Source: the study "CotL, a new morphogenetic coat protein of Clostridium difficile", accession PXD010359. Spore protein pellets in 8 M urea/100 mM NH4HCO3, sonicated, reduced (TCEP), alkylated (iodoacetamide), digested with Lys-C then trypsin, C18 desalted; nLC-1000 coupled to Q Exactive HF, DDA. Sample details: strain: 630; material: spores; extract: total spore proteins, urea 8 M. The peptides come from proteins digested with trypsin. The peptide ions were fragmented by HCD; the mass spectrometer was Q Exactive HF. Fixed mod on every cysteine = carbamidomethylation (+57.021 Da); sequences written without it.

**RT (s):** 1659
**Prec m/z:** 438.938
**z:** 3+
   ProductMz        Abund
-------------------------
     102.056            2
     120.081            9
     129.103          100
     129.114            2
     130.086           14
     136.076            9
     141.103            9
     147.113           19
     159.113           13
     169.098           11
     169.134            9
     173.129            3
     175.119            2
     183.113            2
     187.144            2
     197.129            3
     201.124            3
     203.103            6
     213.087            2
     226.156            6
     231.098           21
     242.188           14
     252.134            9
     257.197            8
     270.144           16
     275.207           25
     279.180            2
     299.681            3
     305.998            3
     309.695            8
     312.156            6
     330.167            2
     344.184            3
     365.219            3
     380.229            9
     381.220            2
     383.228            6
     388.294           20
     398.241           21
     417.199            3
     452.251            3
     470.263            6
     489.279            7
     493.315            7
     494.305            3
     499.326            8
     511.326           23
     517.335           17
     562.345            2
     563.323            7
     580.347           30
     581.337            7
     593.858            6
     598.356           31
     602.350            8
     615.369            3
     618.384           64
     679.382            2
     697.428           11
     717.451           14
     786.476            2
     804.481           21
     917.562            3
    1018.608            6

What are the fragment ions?
147.113 y1 +K, 275.207 y2 +K, 388.294 y3 +I, 517.335 y4 +E, 618.384 y5 +T, 309.695 y5^2, 717.451 y6 +V, 804.481 y7 +S, 917.562 y8 +I, 1018.608 y9 +T, 593.858 y11^2 +PA, 226.156 b2 +KP, 398.241 b4 +AT, 511.326 b5 +I, 598.356 b6 +S, 299.681 b6^2, 697.428 b7 +V, 129.103 y1-H2O, 130.086 y1-NH3, 257.197 y2-H2O, 499.326 y4-H2O, 786.476 y7-H2O, 279.180 b3-H2O, 380.229 b4-H2O, 493.315 b5-H2O, 494.305 b5-NH3, 580.347 b6-H2O, 581.337 b6-NH3, 141.103 internal PA-CO, 169.098 internal PA, 173.129 internal IS-CO, 183.113 internal IS-H2O, 201.124 internal IS, 203.103 internal TE-CO, 213.087 internal TE-H2O, 231.098 internal TE, 242.188 internal IK, 252.134 internal PAT-H2O, 270.144 internal PAT, 312.156 internal VTE-H2O, 330.167 internal VTE, 344.184 internal TEI, 383.228 internal PATI, 417.199 internal SVTE, 470.263 internal PATIS, 102.056 immonium E

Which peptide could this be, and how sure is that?
- KPATISVTEIKK (confidence 99%)